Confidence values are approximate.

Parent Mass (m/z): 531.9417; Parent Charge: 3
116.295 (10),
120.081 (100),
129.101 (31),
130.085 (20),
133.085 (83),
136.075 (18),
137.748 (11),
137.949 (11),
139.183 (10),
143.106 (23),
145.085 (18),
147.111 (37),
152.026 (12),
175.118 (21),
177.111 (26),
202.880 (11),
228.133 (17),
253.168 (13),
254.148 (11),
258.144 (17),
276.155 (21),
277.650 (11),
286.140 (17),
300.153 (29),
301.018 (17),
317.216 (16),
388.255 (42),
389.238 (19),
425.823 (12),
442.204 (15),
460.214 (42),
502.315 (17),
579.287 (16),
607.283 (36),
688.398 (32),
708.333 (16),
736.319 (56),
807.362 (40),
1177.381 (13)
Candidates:
1) RDSTFEAVDALLEK (very high)
Chemical formula: C69H112N18O25; Theoretical neutral mass: 1592.8046 Da; Cleavages seen: 7 of 13; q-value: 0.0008; Species: Nitrospira moscoviensis; Order taken from the database: R1-T4, V8-L11
Peak annotations: 120.081 immonium F | 129.101 y1-H2O+ | 130.085 y1-NH3+ | 147.111 y1+ | 258.144 y2-H2O+ | 276.155 y2+ | 286.140 internal-AVD | 300.153 internal-EAV | 389.238 y3+ | 442.204 b4-H2O+ | 460.214 b4+ | 579.287 a5+ | 607.283 b5+ | 708.333 a6+ | 736.319 b6+ | 807.362 b7+

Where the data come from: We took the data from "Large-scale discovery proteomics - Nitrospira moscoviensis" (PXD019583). The material is from Nitrospira moscoviensis. Conditions of this sample: run type: fraction series; strain: M-1; genome: NZ_CP011801.1; material: cells; medium: NOB mineral salts medium with nitrite; setting: membrane bioreactor, steady state; extract: soluble protein fraction, high pH reversed-phase fractionated; fraction: high pH fraction 3. Proteolysis was carried out with trypsin. Source instrument: Q Exactive.